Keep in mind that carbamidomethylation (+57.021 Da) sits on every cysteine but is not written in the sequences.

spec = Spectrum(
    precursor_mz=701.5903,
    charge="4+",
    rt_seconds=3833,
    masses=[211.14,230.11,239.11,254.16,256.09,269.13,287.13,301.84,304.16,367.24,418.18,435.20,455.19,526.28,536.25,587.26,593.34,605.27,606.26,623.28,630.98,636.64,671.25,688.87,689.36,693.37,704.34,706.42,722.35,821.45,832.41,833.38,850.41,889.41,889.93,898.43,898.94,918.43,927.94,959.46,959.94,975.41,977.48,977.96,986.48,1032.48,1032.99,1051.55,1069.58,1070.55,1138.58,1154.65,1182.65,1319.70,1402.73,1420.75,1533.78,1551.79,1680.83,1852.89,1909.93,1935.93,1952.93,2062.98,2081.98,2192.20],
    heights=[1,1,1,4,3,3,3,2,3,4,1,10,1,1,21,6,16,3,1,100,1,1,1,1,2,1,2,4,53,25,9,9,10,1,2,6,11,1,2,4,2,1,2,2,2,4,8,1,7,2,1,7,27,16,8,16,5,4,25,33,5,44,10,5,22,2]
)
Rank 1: RPLPEIDFTIHTMEDGTQVSTMER
Conf.: near certain, 99%
PTMs: none | Precursor mass error: +0.2 ppm | Cleavages seen: 19 of 23 | Protein: Serine/threonine-protein phosphatase (SMACR_02648, A0A8S9A841) | Location: 29-52 | Observed mass: 2802.332 Da | Stretches of unproven order: R1-P2, P4-E5, F8-T9, E23-R24
Annotation:
| m/z | ion |
|---|---|
| 211.14 | internal-PL |
| 230.11 | internal-TQ |
| 239.11 | internal-HT |
| 254.16 | b2 |
| 287.13 | y2-NH3 |
| 304.16 | y2 |
| 367.24 | b3 |
| 418.18 | y3-NH3 |
| 435.20 | y3 |
| 526.28 | b9-H2O++ |
| 536.25 | y4 |
| 593.34 | b5 |
| 605.27 | y5-H2O |
| 606.26 | y5-NH3 |
| 623.28 | y5 |
| 704.34 | y6-H2O |
| 706.42 | b6 |
| 722.35 | y6 |
| 821.45 | b7 |
| 832.41 | y7-H2O |
| 833.38 | y7-NH3 |
| 850.41 | y7 |
| 889.93 | b15-NH3++ |
| 898.43 | b15++ |
| 977.48 | b17++ |
| 1032.48 | b18-H2O++ |
| 1032.99 | b18-NH3++ |
| 1051.55 | b9-H2O |
| 1069.58 | b9 |
| 1182.65 | b10 |
| 1319.70 | b11 |
| 1402.73 | b12-H2O |
| 1420.75 | b12 |
| 1533.78 | b13-H2O |
| 1551.79 | b13 |
| 1680.83 | b14 |
| 1852.89 | b16 |
| 1935.93 | b17-H2O |
| 2081.98 | b18 |

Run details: This one is from Sordaria macrospora. Enzyme: trypsin.